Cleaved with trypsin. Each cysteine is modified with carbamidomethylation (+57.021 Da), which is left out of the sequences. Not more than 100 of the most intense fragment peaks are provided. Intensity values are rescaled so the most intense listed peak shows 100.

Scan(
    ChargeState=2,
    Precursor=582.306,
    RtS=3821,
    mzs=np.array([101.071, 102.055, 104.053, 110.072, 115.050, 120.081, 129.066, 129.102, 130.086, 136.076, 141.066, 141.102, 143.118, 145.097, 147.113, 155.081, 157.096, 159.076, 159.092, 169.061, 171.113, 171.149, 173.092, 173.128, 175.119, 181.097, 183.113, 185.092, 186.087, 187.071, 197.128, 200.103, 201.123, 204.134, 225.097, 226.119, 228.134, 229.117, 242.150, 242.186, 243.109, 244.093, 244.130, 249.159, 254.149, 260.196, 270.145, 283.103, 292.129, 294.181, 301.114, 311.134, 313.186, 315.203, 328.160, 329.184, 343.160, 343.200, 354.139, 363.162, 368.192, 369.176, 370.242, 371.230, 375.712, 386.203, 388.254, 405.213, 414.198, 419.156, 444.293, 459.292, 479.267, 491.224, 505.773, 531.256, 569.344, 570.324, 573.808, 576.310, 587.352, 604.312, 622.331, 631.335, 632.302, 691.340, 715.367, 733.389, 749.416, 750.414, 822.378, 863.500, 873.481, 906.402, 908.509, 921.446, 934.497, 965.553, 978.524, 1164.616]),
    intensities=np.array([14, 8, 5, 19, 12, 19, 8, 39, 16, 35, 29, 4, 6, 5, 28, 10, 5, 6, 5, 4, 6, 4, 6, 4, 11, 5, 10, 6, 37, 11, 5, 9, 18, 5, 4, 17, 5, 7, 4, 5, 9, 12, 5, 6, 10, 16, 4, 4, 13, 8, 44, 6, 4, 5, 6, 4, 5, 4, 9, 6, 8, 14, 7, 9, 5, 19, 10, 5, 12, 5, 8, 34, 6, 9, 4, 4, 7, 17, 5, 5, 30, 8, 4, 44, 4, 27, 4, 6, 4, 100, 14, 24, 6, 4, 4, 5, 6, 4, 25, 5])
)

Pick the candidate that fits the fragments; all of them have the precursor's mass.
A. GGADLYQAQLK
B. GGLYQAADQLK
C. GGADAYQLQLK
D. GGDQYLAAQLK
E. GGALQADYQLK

A. Ion matches (b and y): 14 for A, 5 for B, 9 for C, 5 for D and 6 for E.

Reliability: 99%
Interpreted peaks:
101.071: immonium Q
115.050: b2
129.066: internal-GA
129.102: y1-H2O
130.086: y1-NH3
136.076: immonium Y
147.113: y1
159.076: internal-AD-CO
186.087: b3
187.071: internal-AD
200.103: internal-QA
201.123: internal-DL-CO
229.117: internal-DL
242.150: internal-QL
242.186: y2-H2O
244.093: internal-GAD
260.196: y2
283.103: b4-H2O
292.129: internal-YQ
294.181: y5²⁺
301.114: b4
313.186: internal-AQL
328.160: internal-QAQ
370.242: y3-H2O
371.230: y3-NH3
375.712: y6²⁺
386.203: a5
388.254: y3
405.213: internal-LYQ
414.198: b5
459.292: y4
491.224: internal-YQAQ
570.324: y5-NH3
587.352: y5
733.389: y6-NH3
750.414: y6
863.500: y7
978.524: y8
Another precursor seems to contribute: ATAVMPDGQFK, charge 2, m/z 582.79; its peaks: b2 173.092, b3 244.130, b4 343.200, y6 691.340, y7 822.378, y8 921.446